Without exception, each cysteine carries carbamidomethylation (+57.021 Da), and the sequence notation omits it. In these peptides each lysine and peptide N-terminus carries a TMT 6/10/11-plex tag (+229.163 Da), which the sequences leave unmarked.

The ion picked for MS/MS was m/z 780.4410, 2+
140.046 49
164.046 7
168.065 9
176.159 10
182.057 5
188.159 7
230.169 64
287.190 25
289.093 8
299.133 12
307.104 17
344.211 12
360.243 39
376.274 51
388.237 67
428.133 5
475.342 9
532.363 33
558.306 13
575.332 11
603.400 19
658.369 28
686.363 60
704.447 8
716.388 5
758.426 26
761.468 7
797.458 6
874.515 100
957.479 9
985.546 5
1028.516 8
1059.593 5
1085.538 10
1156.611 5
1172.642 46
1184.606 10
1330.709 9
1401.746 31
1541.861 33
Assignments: 376.274 is y1 +K | 475.342 is y2 +V | 532.363 is y3 +G | 603.400 is y4 +A | 704.447 is y5 +T | 761.468 is y6 +G | 874.515 is y7 +P[Oxidation] | 1059.593 is y9 +GQ | 1172.642 is y10 +P[Oxidation] | 287.190 is b1 +G | 388.237 is b2 +T | 558.306 is b4 +P[Oxidation]G | 686.363 is b5 +Q | 957.479 is b8 +P[Oxidation]GT | 1028.516 is b9 +A | 1085.538 is b10 +G | 1184.606 is b11 +V | 985.546 is y8-NH3 | 360.243 is a2 | 658.369 is a5 | 1156.611 is a11 | 299.133 is int P[Oxidation]GQ | 230.169 is cleaved tag
Proposed sequence: GTP[Oxidation]GQP[Oxidation]GTAGVK
Posterior probability: 90%
Modified residues: oxidation on P3 and oxidation on P6
Calculated mass: 1558.8721 Da
Error: -3.0 ppm
Explained intensity: 71%
Cleavages seen: 11 of 11
Taxon: Nematostella vectensis

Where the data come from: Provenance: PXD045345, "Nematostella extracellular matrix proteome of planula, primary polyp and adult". Organism: Nematostella vectensis. Recorded for this sample: material: decellularized mesoglea (extracellular matrix). Proteolytic enzyme: trypsin. Mass spectrometer used: Q Exactive.